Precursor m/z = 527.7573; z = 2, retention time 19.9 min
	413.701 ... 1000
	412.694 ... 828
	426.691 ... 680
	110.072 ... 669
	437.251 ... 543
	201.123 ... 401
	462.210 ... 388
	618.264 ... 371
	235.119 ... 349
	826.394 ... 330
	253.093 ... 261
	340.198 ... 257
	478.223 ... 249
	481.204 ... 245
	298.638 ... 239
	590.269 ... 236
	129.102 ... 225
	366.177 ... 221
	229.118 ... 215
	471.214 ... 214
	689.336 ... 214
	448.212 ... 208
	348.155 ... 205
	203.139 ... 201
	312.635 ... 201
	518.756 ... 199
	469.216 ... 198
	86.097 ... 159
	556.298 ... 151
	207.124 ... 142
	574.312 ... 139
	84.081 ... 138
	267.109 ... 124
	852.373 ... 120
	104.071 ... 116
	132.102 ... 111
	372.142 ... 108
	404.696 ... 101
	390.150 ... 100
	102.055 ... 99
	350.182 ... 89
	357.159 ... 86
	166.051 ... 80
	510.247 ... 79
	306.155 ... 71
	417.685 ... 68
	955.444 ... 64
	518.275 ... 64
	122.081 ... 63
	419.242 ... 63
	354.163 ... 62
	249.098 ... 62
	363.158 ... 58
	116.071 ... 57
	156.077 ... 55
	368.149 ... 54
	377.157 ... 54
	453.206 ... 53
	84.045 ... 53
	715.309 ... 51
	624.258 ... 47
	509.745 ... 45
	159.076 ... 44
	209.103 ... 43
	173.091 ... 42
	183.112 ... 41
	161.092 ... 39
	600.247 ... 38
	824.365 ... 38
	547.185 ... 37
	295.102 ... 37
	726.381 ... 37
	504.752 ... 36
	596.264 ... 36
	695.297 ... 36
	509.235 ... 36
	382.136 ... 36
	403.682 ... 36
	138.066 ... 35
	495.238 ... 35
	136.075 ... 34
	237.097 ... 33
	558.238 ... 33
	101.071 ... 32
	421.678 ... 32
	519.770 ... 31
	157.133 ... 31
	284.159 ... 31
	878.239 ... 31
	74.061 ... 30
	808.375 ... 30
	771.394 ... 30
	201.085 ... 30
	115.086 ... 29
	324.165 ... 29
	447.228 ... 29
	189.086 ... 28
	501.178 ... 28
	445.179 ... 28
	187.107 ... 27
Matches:
  VEHDHPHAL - almost certain, 99%
Modified residues: none; Chemical formula: C46H67N15O14; Precursor mass error: +0.8 ppm; Matched intensity: 66%; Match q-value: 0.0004; Taxon: Homo sapiens; Observed mass: 1053.500 Da; Residues whose order the peaks leave open: none
Fragment assignments:
Imm-E-H2O: 84.045
Imm-L/I: 86.097
Imm-E: 102.055
Imm-H: 110.072
y1+: 132.102
a2+: 201.123
y2+: 203.139
internal HP-CO: 207.124
internal HA: 209.103
b2+: 229.118
internal HP: 235.119
internal EH-H2O: 249.098
internal HD: 253.093
internal EH: 267.109
internal PHA: 306.155
y3+: 340.198
b3+: 366.177
internal EHD: 382.136
internal HDH: 390.150
y7-H2O++: 404.696
y7++: 413.701
b7-H2O++: 417.685
y4-H2O+: 419.242
b7++: 426.691
y4+: 437.251
b8-H2O++: 453.206
b8++: 462.210
y8-H2O++: 469.216
y8++: 478.223
b4+: 481.204
prec-H2O++: 518.756
y5+: 574.312
a5+: 590.269
b5-H2O+: 600.247
b5+: 618.264
y6+: 689.336
b6+: 715.309
y7+: 826.394
b7+: 852.373
y8+: 955.444

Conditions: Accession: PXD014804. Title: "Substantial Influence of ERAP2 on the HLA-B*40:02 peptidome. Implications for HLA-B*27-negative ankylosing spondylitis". Species: Homo sapiens. Conditions of this sample: strain: HMy2.C1R transfected with HLA-B*40:02; material: B lymphoblastoid cells; extract: HLA class I-bound peptides (W6/32 immunoaffinity, acid elution). Undigested sample; no protease applied. MS2 spectra: HCD, acquired on Q Exactive.